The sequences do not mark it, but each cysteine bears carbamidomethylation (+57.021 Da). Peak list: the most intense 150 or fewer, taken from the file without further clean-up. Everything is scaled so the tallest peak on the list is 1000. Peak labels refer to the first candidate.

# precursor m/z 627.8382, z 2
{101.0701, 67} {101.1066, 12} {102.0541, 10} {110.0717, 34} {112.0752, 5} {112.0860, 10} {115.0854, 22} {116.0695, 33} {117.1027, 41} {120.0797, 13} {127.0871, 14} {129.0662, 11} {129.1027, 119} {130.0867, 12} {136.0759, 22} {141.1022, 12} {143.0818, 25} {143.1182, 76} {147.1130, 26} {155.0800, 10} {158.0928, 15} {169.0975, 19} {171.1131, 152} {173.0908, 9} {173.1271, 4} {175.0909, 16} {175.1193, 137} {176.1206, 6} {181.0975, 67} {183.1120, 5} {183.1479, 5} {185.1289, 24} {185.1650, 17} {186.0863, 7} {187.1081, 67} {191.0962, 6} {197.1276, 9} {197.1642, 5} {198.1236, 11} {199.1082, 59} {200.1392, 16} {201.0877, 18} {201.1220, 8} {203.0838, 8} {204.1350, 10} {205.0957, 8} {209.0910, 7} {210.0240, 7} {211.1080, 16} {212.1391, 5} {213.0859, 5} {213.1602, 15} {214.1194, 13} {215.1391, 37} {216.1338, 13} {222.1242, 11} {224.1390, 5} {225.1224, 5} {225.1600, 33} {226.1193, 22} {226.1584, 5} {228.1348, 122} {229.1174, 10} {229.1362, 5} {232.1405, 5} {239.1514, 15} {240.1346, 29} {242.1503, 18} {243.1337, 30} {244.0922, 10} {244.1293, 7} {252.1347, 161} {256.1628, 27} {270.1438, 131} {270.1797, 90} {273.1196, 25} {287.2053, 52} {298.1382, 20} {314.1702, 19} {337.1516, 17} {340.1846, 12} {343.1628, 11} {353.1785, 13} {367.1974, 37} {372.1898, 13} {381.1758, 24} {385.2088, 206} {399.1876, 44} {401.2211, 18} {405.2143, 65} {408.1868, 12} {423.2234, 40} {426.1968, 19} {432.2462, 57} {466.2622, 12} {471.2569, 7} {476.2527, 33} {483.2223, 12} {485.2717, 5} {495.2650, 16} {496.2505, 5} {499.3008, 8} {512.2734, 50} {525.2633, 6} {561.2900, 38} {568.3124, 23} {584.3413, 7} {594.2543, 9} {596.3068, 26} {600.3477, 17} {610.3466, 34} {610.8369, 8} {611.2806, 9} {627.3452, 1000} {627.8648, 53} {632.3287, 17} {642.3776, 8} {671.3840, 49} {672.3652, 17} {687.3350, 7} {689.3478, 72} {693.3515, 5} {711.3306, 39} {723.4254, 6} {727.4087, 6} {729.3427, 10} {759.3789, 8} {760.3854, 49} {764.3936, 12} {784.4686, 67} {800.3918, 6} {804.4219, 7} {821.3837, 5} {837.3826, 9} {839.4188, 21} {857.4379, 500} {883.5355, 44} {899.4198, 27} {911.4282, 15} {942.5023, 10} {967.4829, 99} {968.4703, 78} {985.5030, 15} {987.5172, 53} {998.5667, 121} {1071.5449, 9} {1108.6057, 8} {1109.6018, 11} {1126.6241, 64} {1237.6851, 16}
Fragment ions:
immonium Q: 101.0701
immonium K: 101.1066
immonium E: 102.0541
y1-H2O: 129.1027
y1-NH3: 130.0867
a2: 143.1182
y1: 147.1130
b2: 171.1131
PAG internal: 226.1193
y2-H2O: 244.1293
b3: 270.1797
PAGAE internal: 426.1968
y4: 432.2462
PAGAEG internal: 483.2223
y5: 561.2900
y6: 632.3287
y7: 689.3478
y8: 760.3854
y9: 857.4379
y10-H2O: 967.4829
y10-NH3: 968.4703
y10: 985.5030
Peptide matches:
  GLVQPAGAEGLDK (99%)
Modified residues: none
Calculated monoisotopic mass: 1253.6616 Da
Precursor error: +0.2 ppm
Intensity explained: 27%
Order taken from the database: G1-L2, G10-D12

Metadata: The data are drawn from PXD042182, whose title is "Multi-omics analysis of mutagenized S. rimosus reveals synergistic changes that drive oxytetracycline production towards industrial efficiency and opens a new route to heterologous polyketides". The material is from Streptomyces rimosus subsp. rimosus. Glass-bead lysis in ammonium bicarbonate, trifluoroethanol, DTT/iodoacetamide, trypsin digestion, SepPak cleanup; nanoLC C18 67 min gradient on Q Exactive Plus, data-dependent top 10 HCD; MaxQuant label-free quantification. For digestion, trypsin was used. Processing: isotope clusters collapsed and converted to charge 1; other peaks left as measured.